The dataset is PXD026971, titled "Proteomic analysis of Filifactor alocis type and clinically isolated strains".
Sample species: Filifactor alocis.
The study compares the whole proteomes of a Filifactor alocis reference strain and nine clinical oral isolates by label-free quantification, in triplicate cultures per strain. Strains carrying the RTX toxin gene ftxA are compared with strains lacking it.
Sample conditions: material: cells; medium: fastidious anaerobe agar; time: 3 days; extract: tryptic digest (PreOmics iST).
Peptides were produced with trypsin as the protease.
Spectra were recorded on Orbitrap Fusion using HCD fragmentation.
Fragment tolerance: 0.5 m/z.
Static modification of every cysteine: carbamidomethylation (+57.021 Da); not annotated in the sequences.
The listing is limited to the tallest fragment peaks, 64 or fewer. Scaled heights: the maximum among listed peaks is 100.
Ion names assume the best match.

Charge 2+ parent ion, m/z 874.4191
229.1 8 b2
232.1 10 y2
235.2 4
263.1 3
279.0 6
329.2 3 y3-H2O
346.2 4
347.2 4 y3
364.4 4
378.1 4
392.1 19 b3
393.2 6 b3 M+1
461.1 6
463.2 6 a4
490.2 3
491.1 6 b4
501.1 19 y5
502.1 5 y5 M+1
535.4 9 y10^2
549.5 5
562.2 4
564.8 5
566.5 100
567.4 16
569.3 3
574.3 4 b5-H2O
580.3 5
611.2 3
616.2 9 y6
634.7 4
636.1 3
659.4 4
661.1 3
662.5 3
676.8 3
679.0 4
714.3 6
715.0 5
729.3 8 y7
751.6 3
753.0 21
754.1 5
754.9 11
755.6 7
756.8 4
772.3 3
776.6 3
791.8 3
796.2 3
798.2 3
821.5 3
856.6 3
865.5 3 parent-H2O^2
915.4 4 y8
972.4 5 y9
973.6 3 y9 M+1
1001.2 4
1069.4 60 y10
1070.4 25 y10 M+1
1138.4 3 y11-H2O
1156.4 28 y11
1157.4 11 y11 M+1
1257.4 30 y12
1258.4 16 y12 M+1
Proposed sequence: IDYVTSPGWIDGPDGR
Certainty: 0.99
Modifications: none
Calculated mass: 1746.8213 Da
Mass error: +1.3 ppm
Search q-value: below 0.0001
Residues the ladder does not order: I1-D2, G12-P13, G15-R16